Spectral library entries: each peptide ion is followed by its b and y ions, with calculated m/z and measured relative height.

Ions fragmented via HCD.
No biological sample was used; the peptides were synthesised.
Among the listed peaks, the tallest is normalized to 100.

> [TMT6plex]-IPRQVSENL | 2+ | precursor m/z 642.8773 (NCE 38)
132.102(5) "y1"
246.145(17) "y2"
343.254(78) "b1"
362.737(10) "b4²⁺"
412.271(9) "b5²⁺"
455.787(14) "b6²⁺"
520.309(55) "b7²⁺"
577.330(59) "b8²⁺"
596.408(9) "b3"
724.467(2) "b4"
823.535(3) "b5"
910.567(3) "b6"
942.500(100) "y8"
1039.610(8) "b7"
1153.653(4) "b8"

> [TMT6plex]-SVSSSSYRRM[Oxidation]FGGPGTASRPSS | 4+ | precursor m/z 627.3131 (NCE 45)
106.050(6) "y1"
193.082(9) "y2"
290.135(60) "y3"
317.202(45) "b1"
413.893(24) "b9³⁺"
416.271(56) "b2"
430.217(10) "y9²⁺"
446.236(20) "y4"
503.303(42) "b3"
533.268(47) "y5"
542.285(24) "b8²⁺"
590.335(46) "b4"
601.300(5) "b15³⁺"
604.305(100) "y6"
677.367(27) "b5"
705.353(48) "y7"
762.374(98) "y8"
764.399(22) "b6"
859.427(22) "y9"
916.448(15) "y10"
927.462(7) "b7"
973.470(9) "y11"
1120.538(8) "y12"

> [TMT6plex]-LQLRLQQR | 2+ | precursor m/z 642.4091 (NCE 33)
175.119(100) "y1"
303.178(12) "y2"
343.254(22) "b1"
431.236(7) "y3"
471.313(16) "b2"
491.324(13) "b6²⁺"
544.320(21) "y4"
555.353(30) "b7²⁺"
584.397(8) "b3"
740.498(11) "b4"
941.564(10) "y7"
981.641(8) "b6"
1109.699(36) "b7"

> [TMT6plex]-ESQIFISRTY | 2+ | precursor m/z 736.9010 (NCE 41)
182.081(9) "y1"
283.129(11) "y2"
359.213(24) "b1"
439.230(6) "y3"
446.245(21) "b2"
526.262(8) "y4"
574.303(100) "b3"
595.840(3) "b8²⁺"
639.346(6) "y5"
687.387(84) "b4"
786.414(11) "y6"
834.456(56) "b5"
899.499(5) "y7"
947.540(10) "b6"
1034.572(8) "b7"
1114.589(19) "y9"

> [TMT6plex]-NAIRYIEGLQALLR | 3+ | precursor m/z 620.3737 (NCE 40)
175.119(80) "y1"
288.203(8) "y2"
342.721(25) "b4²⁺"
344.213(14) "b1"
401.287(7) "y3"
415.250(43) "b2"
424.253(4) "b5²⁺"
472.324(15) "y4"
480.795(5) "b6²⁺"
528.334(21) "b3"
545.316(12) "b7²⁺"
573.827(35) "b8²⁺"
600.383(20) "y5"
630.369(42) "b9²⁺"
666.393(5) "y11²⁺"
684.435(1) "b4"
694.398(100) "b10²⁺"
713.467(7) "y6"
722.935(3) "y12²⁺"
729.917(54) "b11²⁺"
758.454(8) "y13²⁺"
770.488(51) "y7"
786.459(12) "b12²⁺"
843.001(9) "b13²⁺"
899.531(44) "y8"
960.583(1) "b6"
1012.615(21) "y9"
1089.625(2) "b7"
1146.647(5) "b8"
1175.678(25) "y10"
1259.731(8) "b9"
1387.790(4) "b10"
1458.827(3) "b11"